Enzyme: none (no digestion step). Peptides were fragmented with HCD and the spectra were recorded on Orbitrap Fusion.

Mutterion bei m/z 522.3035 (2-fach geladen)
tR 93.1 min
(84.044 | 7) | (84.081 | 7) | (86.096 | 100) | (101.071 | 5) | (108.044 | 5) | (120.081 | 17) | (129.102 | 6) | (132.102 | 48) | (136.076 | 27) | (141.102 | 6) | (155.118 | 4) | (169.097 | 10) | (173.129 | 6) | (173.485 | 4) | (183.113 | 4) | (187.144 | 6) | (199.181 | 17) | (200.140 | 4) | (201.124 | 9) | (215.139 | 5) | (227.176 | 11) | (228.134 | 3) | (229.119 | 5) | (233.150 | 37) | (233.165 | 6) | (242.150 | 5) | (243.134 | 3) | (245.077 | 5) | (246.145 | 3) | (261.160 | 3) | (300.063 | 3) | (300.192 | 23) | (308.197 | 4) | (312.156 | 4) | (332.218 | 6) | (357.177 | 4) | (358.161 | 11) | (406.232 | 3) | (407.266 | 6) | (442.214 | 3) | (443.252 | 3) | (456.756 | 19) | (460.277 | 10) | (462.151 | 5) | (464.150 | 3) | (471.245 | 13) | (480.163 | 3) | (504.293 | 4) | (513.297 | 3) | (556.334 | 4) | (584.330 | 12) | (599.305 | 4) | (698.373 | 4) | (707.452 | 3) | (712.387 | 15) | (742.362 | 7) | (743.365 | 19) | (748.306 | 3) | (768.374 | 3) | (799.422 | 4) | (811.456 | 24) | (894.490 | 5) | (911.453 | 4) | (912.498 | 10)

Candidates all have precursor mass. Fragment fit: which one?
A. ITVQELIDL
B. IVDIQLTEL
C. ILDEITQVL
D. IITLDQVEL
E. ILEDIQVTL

Best fit: E

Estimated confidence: almost certain, 99%
Peak labels:
84.044 → immonium E-H2O
86.096 → immonium L/I
101.071 → immonium Q
132.102 → y1
173.129 → internal VT-CO
183.113 → internal VT-H2O
199.181 → a2
200.140 → internal QV-CO
201.124 → internal VT
215.139 → y2-H2O
227.176 → b2
228.134 → internal QV
229.119 → internal DI
233.150 → y2
242.150 → internal IQ
243.134 → internal LE
245.077 → internal ED
332.218 → y3
357.177 → internal DIQ
358.161 → internal LED
443.252 → y4-NH3
460.277 → y4
471.245 → b4
513.297 → prec-H2O 2+
556.334 → y5-NH3
584.330 → b5
712.387 → b6
799.422 → y7-H2O
811.456 → b7
894.490 → b8-H2O
912.498 → b8